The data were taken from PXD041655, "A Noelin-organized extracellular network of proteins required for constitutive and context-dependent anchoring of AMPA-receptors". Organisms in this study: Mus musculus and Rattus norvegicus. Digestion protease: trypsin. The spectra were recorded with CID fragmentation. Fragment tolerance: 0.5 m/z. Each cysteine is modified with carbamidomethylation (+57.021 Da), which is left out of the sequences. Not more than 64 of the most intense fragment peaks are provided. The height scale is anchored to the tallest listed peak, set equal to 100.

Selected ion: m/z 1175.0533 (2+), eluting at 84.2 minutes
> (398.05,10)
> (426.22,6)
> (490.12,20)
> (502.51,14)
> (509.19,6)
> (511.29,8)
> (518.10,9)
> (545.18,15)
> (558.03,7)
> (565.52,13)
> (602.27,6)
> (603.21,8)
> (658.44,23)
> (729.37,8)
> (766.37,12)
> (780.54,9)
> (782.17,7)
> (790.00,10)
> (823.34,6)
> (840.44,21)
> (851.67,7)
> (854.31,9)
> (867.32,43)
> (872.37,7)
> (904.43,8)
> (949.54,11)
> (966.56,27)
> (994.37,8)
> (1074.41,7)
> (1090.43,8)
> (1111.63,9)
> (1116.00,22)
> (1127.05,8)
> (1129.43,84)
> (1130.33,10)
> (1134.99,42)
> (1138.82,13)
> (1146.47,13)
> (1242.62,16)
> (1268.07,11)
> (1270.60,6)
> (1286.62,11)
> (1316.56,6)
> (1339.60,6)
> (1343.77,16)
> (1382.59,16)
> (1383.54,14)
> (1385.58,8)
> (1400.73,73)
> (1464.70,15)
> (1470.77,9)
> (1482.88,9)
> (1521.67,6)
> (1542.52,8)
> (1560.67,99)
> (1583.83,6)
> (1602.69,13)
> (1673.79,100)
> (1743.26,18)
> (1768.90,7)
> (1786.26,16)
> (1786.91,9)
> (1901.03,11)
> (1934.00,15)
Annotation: y8 = 766.37, y9 = 867.32, y10 = 966.56, y11 = 1129.43, y11^2+ = 565.52, y12 = 1242.62, y13 = 1343.77, y14 = 1400.73, y15 = 1560.67, y16 = 1673.79, y17 = 1786.91, y18 = 1934.00, b9 = 949.54, b14 = 1482.88, b15 = 1583.83, b18 = 1901.03, y11-H2O = 1111.63, y14-H2O = 1382.59, y15-H2O = 1542.52, y17-H2O = 1768.90, b5-H2O = 398.05, b6-H2O = 545.18, b7-H2O = 658.44, b14-H2O = 1464.70, y11 iso1 = 1130.33
Ranking:
* SAGEAFIICGTLYVTN[Ammonia-loss]GYSGGTK: 0.70